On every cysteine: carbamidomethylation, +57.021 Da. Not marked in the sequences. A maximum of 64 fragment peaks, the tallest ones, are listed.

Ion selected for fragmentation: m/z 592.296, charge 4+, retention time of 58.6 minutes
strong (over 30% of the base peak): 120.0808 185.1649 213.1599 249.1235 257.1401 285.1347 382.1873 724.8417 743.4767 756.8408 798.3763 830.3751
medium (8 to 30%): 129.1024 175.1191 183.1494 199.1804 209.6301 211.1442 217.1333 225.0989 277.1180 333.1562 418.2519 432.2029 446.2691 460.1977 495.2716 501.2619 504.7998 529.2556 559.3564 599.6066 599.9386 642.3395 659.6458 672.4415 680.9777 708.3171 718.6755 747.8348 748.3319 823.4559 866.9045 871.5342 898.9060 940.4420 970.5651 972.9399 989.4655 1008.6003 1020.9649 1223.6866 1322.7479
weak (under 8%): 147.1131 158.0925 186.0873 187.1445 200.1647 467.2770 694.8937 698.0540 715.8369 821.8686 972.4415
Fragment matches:
- 120.08: Imm-F
- 158.09: y1-NH3
- 175.12: y1
- 183.15: int LP-CO
- 185.16: a2
- 209.63: y3++
- 211.14: int LP
- 213.16: b2
- 257.14: int FH-CO
- 285.13: int FH
- 382.19: int PFH
- 418.25: y3
- 432.20: int FHF
- 495.27: int LPFH
- 529.26: int PFHF
- 599.61: y15+++
- 599.94: y15+++ 13C
- 680.98: y17+++
- 708.32: y12++
- 718.68: y18+++
- 724.84: y13-CH4SO++
- 747.83: y13-H2O++
- 748.33: y13-NH3++
- 756.84: y13++
- 798.38: y14-CH4SO++
- 821.87: y14-NH3++
- 830.38: y14++
- 866.90: y15-CH4SO++
- 898.91: y15++
- 940.44: y16-CH4SO++
- 972.44: y16++
- 972.94: y16++ 13C
- 1020.96: y17++
Call: VLLPFHFPGSFVEEM[+15.9949]SDSRR
Match confidence: 90%
Intensity explained: 70%
Protein: Protein THEMIS2 (THEMIS2, Q5TEJ8)
Position in protein: 420-439
Species: Homo sapiens
Neutral mass: 2365.155 Da

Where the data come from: Species sampled: Homo sapiens. Experimental condition: clinical group: histologically normal; time: adult; material: natural killer cells; extract: basic reversed-phase peptide fractionation; method: basic reversed-phase fractionation, LTQ Orbitrap Elite; fraction: 02. Protein digestion was performed with trypsin. Method used for fragmentation: HCD.